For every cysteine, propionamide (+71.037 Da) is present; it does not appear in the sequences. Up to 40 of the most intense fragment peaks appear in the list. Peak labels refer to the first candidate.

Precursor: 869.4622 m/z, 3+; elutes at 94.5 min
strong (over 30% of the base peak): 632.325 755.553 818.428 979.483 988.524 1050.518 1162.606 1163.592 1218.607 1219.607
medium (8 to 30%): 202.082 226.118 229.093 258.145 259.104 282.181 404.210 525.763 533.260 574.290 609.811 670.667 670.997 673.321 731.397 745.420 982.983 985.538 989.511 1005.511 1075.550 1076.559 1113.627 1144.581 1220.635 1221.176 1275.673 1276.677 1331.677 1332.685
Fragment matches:
y3 +QEK 404.21
y4 +E 533.26
y5 +V 632.33
y6 +V 731.40
y7 +S 818.43
y9 +GL 988.52
y10 +S 1075.55
y11 +S 1162.61
y12 +I 1275.67
b9 979.48
b10 +A 1050.52
b10^2 525.76
b11^2 +P 574.29
b12 +A 1218.61
b12^2 609.81
b13 +L 1331.68
y11-H2O 1144.58
a3 258.15
internal IAP 282.18
y10 iso1 1076.56
b12 iso1 1219.61
y12 iso1 1276.68
b13 iso1 1332.69
Assignment: AVDHINS[+27.9949]TIAPALISSGLSVVEQEK - 55%; else AVDHINST[+27.9949]IAPALISSGLSVVEQEK - 25%
The peaks do not settle the modification site.

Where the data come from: Origin (species): Homo sapiens. Pathological Tau was isolated from post-mortem brain tissue of people with different tauopathies to find disease-specific molecular features. This subset compares progressive supranuclear palsy, corticobasal degeneration and Pick's disease in one brain region (Brodmann area 39). The digesting enzyme was trypsin. The instrument in this experiment was Q Exactive HF; ions were fragmented by HCD.